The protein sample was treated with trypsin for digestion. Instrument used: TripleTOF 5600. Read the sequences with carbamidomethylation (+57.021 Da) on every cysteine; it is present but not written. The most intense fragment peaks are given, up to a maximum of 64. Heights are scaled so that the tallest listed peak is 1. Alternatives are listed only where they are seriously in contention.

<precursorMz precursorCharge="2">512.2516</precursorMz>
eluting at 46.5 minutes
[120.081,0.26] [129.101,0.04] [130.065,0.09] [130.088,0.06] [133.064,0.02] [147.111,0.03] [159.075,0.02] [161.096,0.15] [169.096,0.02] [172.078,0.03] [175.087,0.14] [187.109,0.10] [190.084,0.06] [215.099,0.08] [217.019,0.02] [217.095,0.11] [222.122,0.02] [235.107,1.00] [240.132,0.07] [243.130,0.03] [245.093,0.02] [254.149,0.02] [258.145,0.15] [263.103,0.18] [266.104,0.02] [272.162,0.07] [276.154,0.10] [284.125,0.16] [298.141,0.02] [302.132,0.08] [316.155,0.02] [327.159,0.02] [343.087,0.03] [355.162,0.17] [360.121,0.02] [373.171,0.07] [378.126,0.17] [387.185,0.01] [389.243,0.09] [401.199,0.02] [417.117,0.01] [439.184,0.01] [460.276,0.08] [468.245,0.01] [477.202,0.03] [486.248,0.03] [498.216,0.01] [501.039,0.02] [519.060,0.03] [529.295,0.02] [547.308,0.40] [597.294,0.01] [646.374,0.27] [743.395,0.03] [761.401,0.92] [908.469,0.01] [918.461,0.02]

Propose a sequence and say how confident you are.
DFDVSALEK
Match confidence: confident, 99%
Lower-ranked matches: none

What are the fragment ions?
y1 = 147.111 | y2 = 276.154 | y3 = 389.243 | y4 = 460.276 | y5 = 547.308 | y6 = 646.374 | y7 = 761.401 | y8 = 908.469 | b2 = 263.103 | b3 = 378.126 | b4 = 477.202 | y1-H2O = 129.101 | y1-NH3 = 130.088 | y2-H2O = 258.145 | y5-H2O = 529.295 | y7-H2O = 743.395 | b2-H2O = 245.093 | b3-H2O = 360.121 | a2 = 235.107 | int SA = 159.075 | int DVS-H2O = 284.125 | int DVS = 302.132 | int DVSA = 373.171 | int SALE = 401.199 | F immonium = 120.081

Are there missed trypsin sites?
No missed cleavages.

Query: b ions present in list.
b2, b3 and b4.